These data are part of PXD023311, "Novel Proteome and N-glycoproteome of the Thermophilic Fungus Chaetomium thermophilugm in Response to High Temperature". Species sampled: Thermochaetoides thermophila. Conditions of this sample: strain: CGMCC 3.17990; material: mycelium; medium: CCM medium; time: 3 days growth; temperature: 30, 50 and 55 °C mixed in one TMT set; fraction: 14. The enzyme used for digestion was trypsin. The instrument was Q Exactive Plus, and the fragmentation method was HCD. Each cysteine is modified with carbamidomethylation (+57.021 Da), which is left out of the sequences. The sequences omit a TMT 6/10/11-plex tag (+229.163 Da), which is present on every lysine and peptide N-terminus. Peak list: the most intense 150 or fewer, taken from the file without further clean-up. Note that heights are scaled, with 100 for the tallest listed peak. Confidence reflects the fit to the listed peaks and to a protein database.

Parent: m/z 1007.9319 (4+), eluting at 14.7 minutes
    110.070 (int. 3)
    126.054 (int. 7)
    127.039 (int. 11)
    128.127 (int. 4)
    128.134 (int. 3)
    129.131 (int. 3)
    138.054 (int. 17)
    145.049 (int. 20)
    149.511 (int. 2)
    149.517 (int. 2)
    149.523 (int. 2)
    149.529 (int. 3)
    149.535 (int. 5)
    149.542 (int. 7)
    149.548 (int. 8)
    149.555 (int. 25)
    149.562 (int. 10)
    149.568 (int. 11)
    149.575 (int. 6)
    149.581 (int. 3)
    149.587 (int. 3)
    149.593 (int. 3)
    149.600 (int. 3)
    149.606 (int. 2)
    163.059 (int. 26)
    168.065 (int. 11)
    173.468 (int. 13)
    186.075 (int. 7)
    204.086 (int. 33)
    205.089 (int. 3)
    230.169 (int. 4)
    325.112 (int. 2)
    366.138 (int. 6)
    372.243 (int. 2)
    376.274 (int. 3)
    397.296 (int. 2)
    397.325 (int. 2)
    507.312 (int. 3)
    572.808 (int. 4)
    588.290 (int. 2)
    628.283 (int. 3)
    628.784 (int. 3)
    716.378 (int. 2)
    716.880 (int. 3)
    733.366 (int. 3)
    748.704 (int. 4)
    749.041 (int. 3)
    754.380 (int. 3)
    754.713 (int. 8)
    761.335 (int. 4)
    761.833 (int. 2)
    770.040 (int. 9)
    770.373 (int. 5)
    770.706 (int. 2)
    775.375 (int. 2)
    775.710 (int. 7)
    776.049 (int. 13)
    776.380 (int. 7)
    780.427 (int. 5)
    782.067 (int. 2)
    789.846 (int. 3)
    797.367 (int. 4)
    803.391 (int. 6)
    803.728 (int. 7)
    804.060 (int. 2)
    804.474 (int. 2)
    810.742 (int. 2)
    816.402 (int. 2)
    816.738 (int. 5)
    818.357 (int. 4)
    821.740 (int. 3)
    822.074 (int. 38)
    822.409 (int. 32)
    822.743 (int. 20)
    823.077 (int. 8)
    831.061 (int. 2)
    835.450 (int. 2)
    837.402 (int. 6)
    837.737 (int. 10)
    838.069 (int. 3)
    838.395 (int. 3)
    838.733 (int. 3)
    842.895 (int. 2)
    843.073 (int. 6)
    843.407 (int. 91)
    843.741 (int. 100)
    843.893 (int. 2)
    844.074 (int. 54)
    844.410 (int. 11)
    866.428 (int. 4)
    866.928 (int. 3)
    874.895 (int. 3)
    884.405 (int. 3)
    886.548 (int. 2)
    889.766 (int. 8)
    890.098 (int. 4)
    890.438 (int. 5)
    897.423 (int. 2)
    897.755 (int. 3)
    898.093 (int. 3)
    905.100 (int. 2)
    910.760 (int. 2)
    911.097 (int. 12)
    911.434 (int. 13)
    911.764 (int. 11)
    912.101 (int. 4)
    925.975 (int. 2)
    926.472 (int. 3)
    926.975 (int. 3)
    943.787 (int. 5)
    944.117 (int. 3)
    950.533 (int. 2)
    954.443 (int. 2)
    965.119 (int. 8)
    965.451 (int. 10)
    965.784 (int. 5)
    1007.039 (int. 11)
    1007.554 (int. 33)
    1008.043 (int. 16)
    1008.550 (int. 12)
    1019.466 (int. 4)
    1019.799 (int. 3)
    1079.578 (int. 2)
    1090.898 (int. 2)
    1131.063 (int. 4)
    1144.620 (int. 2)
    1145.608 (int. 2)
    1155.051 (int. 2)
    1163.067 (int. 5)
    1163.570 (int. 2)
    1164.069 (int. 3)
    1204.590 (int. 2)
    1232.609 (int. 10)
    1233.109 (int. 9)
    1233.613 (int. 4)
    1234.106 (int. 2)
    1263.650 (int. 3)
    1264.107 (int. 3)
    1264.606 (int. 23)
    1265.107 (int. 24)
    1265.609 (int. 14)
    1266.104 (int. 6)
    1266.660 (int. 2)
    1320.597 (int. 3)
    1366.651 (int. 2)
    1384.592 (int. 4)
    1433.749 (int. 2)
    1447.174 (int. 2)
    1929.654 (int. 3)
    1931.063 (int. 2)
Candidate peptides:
1. AAYM(ox)DSWNAEHGGISN(HexNAc2Hex8)K selected as M+1, probability 90%
PTMs: oxidation on M4 and an N-glycan of composition HexNAc2Hex8 on N16 | Calculated mass: 4026.7075 Da | Intensity explained: 48% | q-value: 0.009 | Source protein: Probable alpha/beta-glucosidase agdC (CTHT_0050770, G0SD45) | Protein positions: 541-557 | Taxon: Chaetomium thermophilum | Observed mass: 4027.698 Da (M+1 peak) | Order not shown by the fragments: A1-A2, Y3-D5, W7-E10, S15-N16
Peak assignments: 376.27 y(1)+ | 804.47 y(6)+ | 372.24 b(2)+ | 797.37 b(5)+ | 884.41 b(6)+ | 1384.59 b(10)+ | 761.34 b(11)++ | 789.85 b(12)++ | 818.36 b(13)++ | 874.90 b(14)++ | 733.37 b(5)-CH4SO+ | 1320.60 b(10)-CH4SO+ | 507.31 a(3)+ | 138.05 HexNAc fragment | 168.07 HexNAc-2H2O | 186.08 HexNAc-H2O | 204.09 HexNAc | 366.14 HexHexNAc | 775.71 Y0+++ | 843.41 Y1+++ | 911.10 Y2+++ | 965.12 Y3+++ | 1163.07 Y0++ | 1264.61 Y1++ | 1447.17 Y3++ | 110.07 H immonium | 230.17 cleaved tag | 128.13 reporter | 128.13 reporter | 129.13 reporter | 205.09 HexNAc 13C | 761.83 b(11)++ 13C | 776.05 Y0+++ 13C | 776.38 Y0+++ 13C2 | 843.74 Y1+++ 13C | 844.07 Y1+++ 13C2 | 844.41 Y1+++ 13C3 | 911.43 Y2+++ 13C | 911.76 Y2+++ 13C2 | 912.10 Y2+++ 13C3 | 965.45 Y3+++ 13C | 965.78 Y3+++ 13C2 | 1163.57 Y0++ 13C | 1164.07 Y0++ 13C2 | 1265.11 Y1++ 13C | 1265.61 Y1++ 13C2 | 1266.10 Y1++ 13C3